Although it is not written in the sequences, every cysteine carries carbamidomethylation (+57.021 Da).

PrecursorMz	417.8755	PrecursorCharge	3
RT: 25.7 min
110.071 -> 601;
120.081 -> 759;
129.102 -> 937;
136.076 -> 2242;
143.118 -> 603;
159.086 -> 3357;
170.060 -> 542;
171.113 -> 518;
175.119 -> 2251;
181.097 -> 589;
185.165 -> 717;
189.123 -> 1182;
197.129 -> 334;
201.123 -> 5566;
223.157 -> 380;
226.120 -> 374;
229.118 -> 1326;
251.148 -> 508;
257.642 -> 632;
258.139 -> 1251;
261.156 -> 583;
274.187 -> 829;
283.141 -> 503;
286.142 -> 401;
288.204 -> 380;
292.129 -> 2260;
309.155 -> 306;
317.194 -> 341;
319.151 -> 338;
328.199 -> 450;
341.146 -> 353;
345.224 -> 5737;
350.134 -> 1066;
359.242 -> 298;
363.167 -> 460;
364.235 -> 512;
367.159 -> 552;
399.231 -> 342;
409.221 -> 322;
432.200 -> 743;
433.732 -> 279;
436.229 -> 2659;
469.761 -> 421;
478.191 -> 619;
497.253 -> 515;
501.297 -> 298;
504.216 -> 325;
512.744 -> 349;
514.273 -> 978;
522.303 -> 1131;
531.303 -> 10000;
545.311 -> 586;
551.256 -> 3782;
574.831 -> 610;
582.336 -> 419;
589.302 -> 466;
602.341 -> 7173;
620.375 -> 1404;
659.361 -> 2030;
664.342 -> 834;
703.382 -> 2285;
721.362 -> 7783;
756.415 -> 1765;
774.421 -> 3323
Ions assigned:
y1	175.119
y2	274.187
y3	345.224
y4	531.303
y5	602.341
y6	703.382
y7	774.421
b3	350.134
b4	478.191
y3-NH3	328.199
y4-NH3	514.273
y4-NH3++	257.642
y7-H2O	756.415
int AV-CO	143.118
int AV	171.113
int YQ	292.129
int AYQ	363.167
Y immonium	136.076
First choice: DAYQATAWAVR
P(correct): 99%
Alternative assignments: -
Precursor error: +0.2 ppm; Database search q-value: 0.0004; Source protein: Alpha-1,4 glucan phosphorylase (PPAR00522_LOCUS10682, A0A7S0V133)

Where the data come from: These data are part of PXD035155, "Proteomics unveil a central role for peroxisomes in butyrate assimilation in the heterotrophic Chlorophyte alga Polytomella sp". Taxonomy: Polytomella sp. SAG 198.80. Digestion enzyme: trypsin. Instrument for these spectra: Q Exactive HF.